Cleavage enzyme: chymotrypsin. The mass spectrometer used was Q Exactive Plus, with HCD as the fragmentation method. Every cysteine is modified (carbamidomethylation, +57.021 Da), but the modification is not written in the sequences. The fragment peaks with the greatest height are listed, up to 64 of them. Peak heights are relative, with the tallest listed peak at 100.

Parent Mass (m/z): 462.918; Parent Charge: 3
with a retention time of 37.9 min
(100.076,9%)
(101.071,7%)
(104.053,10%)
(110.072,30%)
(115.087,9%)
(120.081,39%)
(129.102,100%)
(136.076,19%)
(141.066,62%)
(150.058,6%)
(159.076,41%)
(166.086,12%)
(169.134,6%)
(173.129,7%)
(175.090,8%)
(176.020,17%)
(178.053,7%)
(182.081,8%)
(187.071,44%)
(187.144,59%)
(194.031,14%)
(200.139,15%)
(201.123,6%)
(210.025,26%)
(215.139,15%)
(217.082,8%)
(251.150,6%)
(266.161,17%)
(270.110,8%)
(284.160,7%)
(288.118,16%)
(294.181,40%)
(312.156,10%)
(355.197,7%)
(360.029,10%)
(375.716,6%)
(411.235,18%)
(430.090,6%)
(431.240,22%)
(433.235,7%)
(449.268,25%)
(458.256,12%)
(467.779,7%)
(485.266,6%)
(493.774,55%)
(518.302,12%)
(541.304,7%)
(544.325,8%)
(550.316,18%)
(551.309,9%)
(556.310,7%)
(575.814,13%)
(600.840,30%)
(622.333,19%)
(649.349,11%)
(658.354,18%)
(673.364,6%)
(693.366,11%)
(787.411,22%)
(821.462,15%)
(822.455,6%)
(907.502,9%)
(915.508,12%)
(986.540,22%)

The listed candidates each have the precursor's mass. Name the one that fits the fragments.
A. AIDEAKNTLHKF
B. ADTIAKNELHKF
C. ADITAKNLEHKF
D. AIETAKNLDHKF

The answer is ADTIAKNELHKF, option B. Matched b and y ion counts: 5 for A, 15 for B, 12 for C and 4 for D.

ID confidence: 99%
Interpreted peaks:
166.086  y1 +F
294.181  y2 +K
431.240  y3 +H
544.325  y4 +L
673.364  y5 +E
787.411  y6 +N
915.508  y7 +K
458.256  y7²⁺
986.540  y8 +A
493.774  y8²⁺
550.316  y9²⁺ +I
600.840  y10²⁺ +T
658.354  y11²⁺ +D
187.071  b2 +AD
288.118  b3 +T
485.266  y8-NH3²⁺
649.349  y11-H2O²⁺
270.110  b3-H2O
159.076  a2
187.144  int. TI-CO
200.139  int. AK
215.139  int. TI
217.082  int. DT
251.150  int. LH
266.161  int. HK
110.072  immonium H
120.081  immonium F